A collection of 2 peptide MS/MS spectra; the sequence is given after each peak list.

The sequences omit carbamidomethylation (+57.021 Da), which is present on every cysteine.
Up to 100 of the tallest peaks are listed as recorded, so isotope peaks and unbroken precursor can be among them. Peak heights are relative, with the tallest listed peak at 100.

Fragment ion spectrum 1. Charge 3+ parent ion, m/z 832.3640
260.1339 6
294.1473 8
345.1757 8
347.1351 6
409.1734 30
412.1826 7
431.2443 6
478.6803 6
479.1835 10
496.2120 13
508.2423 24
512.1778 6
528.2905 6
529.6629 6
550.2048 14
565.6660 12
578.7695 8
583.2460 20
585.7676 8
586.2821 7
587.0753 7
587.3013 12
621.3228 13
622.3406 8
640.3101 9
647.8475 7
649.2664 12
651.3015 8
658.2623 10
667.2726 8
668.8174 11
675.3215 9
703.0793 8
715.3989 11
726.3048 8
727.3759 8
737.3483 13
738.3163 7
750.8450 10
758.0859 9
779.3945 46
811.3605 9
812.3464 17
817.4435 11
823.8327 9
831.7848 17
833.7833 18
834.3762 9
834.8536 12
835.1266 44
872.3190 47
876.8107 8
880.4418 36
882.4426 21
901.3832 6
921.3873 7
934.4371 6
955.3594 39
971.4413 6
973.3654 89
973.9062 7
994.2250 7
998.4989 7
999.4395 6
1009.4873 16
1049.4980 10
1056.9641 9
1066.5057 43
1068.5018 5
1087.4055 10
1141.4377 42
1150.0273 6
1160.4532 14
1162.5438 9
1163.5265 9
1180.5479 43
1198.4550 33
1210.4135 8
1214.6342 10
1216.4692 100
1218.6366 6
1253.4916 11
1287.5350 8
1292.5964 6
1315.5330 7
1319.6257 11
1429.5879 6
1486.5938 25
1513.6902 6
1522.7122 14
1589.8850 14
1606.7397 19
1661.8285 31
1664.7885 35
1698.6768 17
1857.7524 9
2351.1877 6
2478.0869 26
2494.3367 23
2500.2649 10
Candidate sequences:
#1 HTQESCETWGVNGETGTLVDM[Oxidation]K, 99%
Modified residues: oxidation on M21 | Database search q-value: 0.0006 | Residues the ladder does not order: H1-E4, C6-E7, G16-T17, M21-K22
Identified fragments:
mz,ion
294.1473,y(2)
345.1757,y(3)-64
409.1734,y(3)
479.1835,b(4)-17
496.2120,b(4)
508.2423,y(4)
583.2460,b(5)
621.3228,y(5)
640.3101,y(12)^2
649.2664,b(11)-18^2
668.8174,y(13)^2
715.3989,y(7)-64
779.3945,y(7)
872.3190,b(7)
880.4418,y(8)
955.3594,b(8)-18
973.3654,b(8)
1009.4873,y(9)
1066.5057,y(10)
1141.4377,b(9)-18
1162.5438,y(11)-18
1163.5265,y(11)-17
1180.5479,y(11)
1198.4550,b(10)-18
1216.4692,b(10)
1287.5350,a(11)
1315.5330,b(11)
1429.5879,b(12)
1486.5938,b(13)
1522.7122,y(14)
1606.7397,y(15)-17
1698.6768,b(15)-18

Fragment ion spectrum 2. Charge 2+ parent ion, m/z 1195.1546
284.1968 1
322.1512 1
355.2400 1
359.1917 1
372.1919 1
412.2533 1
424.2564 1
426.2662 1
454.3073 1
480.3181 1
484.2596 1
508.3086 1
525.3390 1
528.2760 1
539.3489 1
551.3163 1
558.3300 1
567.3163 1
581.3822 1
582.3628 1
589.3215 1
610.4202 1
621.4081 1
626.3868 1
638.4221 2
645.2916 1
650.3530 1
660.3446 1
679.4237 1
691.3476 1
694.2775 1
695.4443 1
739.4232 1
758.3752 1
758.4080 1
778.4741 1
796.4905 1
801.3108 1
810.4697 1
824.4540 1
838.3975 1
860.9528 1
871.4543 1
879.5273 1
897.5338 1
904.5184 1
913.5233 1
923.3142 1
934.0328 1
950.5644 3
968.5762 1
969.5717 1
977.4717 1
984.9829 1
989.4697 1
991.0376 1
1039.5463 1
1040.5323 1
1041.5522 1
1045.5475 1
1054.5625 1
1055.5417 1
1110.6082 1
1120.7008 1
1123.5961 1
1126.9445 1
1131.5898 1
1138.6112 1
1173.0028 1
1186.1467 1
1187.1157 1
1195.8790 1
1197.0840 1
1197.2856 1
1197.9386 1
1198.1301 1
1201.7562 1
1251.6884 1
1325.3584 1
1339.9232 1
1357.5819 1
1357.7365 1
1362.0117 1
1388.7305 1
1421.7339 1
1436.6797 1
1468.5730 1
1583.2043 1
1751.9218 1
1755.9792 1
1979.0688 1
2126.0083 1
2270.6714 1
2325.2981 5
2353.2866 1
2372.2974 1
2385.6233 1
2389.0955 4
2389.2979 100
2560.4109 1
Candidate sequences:
#1 AVLQLLGTTAPADVPALLHWM[Oxidation]R, 90%
Modified residues: oxidation on M21 | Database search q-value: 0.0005 | Residues the ladder does not order: A1-L3, P11-D13, P15-A16, H19-W20, M21-R22
Identified fragments:
mz,ion
284.1968,b(3)
322.1512,y(2)
412.2533,b(4)
508.3086,b(5)-17
525.3390,b(5)
638.4221,b(6)
645.2916,y(4)
695.4443,b(7)
758.3752,y(5)
778.4741,b(8)-18
796.4905,b(8)
871.4543,y(6)
879.5273,b(9)-18
897.5338,b(9)
950.5644,b(10)-18
968.5762,b(10)
1039.5463,y(8)
1138.6112,y(9)
1186.1467,p-18^2
1251.6884,b(13)
1357.7365,y(12)-64
1421.7339,y(12)
2389.2979,p

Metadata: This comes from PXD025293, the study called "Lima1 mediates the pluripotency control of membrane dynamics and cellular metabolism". Derived from Mus musculus. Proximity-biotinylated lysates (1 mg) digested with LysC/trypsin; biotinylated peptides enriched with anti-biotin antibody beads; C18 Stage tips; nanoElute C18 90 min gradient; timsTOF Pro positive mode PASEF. The peptides result from digestion with trypsin. These spectra were measured on timsTOF Pro. Fragment m/z values are singly charged equivalents where a charge could be assigned, and as recorded otherwise.